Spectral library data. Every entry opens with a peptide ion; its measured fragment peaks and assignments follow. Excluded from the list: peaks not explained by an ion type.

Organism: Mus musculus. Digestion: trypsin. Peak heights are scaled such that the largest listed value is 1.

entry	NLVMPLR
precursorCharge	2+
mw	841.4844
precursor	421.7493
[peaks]
104.053 , 0.03 [M immonium]
158.092 , 0.03 [y1-NH3]
175.119 , 0.26 [y1]
183.149 , 0.03 [int(PL-CO)]
185.165 , 0.05 [int(LV-CO)]
200.139 , 0.91 [a2]
211.108 , 0.04 [b2-NH3]
211.144 , 0.03 [int(PL)]
213.159 , 0.03 [int(LV)]
228.134 , 0.26 [b2]
271.176 , 0.02 [y2-NH3]
288.203 , 0.02 [y2]
310.177 , 0.03 [b3-NH3]
327.203 , 0.11 [b3]
368.229 , 0.17 [y3-NH3]
385.255 , 0.30 [y3]
499.269 , 0.04 [y4-NH3]
516.296 , 0.65 [y4]
615.364 , 1.00 [y5]
END
Posterior probability: 99%

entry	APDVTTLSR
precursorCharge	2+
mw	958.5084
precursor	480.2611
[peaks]
141.102 , 0.40 [a2]
158.092 , 0.09 [y1-NH3]
169.096 , 0.19 [b2]
173.128 , 0.06 [int(VT-CO)]
175.119 , 0.47 [y1]
185.091 , 0.13 [int(PD-CO)]
197.128 , 0.06 [int(TL-H2O)]
201.123 , 0.07 [int(VT)]
213.087 , 0.61 [int(PD)]
215.138 , 0.14 [int(TL)]
284.124 , 0.32 [b3]
375.236 , 0.10 [y3]
435.738 , 0.10 [y8-H2O++]
444.742 , 0.60 [y8++]
476.282 , 0.28 [y4]
577.330 , 0.93 [y5]
676.398 , 0.51 [y6]
773.409 , 0.06 [y7-H2O]
791.425 , 1.00 [y7]
888.471 , 0.10 [y8]
END
Posterior probability: 99%

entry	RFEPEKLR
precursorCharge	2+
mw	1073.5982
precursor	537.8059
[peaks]
102.056 , 0.12 [E immonium]
112.087 , 0.12 [R-NH3 immonium]
120.081 , 0.33 [F immonium]
157.108 , 0.12 [y1-H2O]
158.092 , 0.07 [y1-NH3]
175.119 , 0.71 [y1]
271.176 , 0.07 [y2-NH3]
416.193 , 0.06 [b3-NH3]
416.295 , 0.13 [y3]
433.220 , 0.21 [b3]
441.746 , 0.07 [b7-H2O++]
528.802 , 0.14 [p-H2O++]
529.292 , 1.00 [p-NH3++]
625.369 , 0.06 [y5-NH3]
642.395 , 0.32 [y5]
771.436 , 0.09 [y6]
787.412 , 0.13 [b6]
872.496 , 0.14 [a7]
900.503 , 0.12 [b7]
918.503 , 0.21 [y7]
END
Posterior probability: 99%

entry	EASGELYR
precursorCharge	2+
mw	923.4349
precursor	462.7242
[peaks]
102.055 , 0.42 [a1]
112.087 , 0.10 [R-NH3 immonium]
136.076 , 0.79 [Y immonium]
158.092 , 0.13 [y1-NH3]
173.092 , 0.22 [a2]
175.119 , 1.00 [y1]
183.076 , 0.12 [b2-H2O]
274.101 , 0.15 [int(SGE)]
321.153 , 0.11 [y2-NH3]
338.182 , 0.27 [y2]
451.264 , 0.42 [y3]
580.310 , 0.18 [y4]
637.331 , 0.28 [y5]
724.361 , 0.51 [y6]
END
Posterior probability: 99%

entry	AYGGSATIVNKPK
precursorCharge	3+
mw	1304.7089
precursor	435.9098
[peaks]
129.102 , 0.63 [y1-H2O]
130.086 , 0.08 [y1-NH3]
136.076 , 1.00 [Y immonium]
147.113 , 0.21 [y1]
184.071 , 0.08 [int(GGS-H2O)]
202.081 , 0.12 [int(GGS)]
207.113 , 0.69 [a2]
235.107 , 0.11 [b2]
244.165 , 0.22 [y2]
486.305 , 0.13 [y4]
536.309 , 0.10 [y11++]
585.372 , 0.33 [y5]
698.454 , 0.18 [y6]
799.505 , 0.14 [y7]
END
Posterior probability: 99%